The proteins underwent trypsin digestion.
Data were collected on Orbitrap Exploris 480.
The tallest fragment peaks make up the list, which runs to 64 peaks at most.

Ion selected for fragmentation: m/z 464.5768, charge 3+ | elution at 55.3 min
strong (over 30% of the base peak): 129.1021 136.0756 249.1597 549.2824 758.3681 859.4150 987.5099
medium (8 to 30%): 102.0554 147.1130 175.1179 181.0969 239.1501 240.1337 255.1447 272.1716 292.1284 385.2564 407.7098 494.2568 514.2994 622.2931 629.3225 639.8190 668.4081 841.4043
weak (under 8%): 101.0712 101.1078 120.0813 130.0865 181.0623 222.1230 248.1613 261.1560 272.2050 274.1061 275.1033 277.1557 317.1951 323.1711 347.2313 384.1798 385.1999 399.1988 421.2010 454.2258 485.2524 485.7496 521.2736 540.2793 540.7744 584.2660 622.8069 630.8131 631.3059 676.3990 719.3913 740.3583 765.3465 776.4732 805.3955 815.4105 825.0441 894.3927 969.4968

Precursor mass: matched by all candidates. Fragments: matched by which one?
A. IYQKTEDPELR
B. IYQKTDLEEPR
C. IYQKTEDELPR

Best fit: C

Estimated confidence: 0.99
Marked peaks: 136.0756 imm(Y) | 859.4150 y_7 | 987.5099 y_8 | 549.2824 y_9-H2O++ | 758.3681 y_6 | 249.1597 a_2 | 514.2994 y_4 | 272.1716 y_2 | 629.3225 y_5 | 494.2568 y_8++ | 639.8190 y_10++ | 292.1284 internal-YQ | 385.2564 y_3 | 255.1447 y_2-NH3 | 175.1179 y_1 | 102.0554 imm(E) | 841.4043 y_7-H2O | 101.0712 imm(Q) | 969.4968 y_8-H2O | 521.2736 internal-YQKT | 485.7496 y_8-NH3++ | 631.3059 y_10-NH3++ | 740.3583 y_6-H2O | 421.2010 y_7-H2O++ | 485.2524 y_8-H2O++ | 630.8131 y_10-H2O++ | 101.1078 imm(K) | 277.1557 b_2